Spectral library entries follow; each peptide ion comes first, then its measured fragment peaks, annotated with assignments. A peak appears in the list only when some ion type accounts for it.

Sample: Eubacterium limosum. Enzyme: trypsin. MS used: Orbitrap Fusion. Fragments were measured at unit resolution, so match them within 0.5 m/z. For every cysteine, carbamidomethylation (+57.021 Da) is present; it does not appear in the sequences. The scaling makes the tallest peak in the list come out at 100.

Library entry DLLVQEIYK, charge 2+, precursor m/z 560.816
201.2	43	a2
229.2	48	b2
310.2	13	y2
342.3	61	b3
413.3	7	a4
423.4	9	y3 or b4-18
441.3	52	b4
442.1	7	b4 iso1
446.8	13	y7^2+
552.4	48	y4
680.4	77	y5
681.5	23	y5 iso1
779.4	100	y6
780.5	55	y6 iso1
793.5	5	b7-18
811.5	21	b7
812.5	4	b7 iso1
892.6	81	y7
893.5	36	y7 iso1
974.7	20	b8
975.8	10	b8 iso1
P(correct): 0.99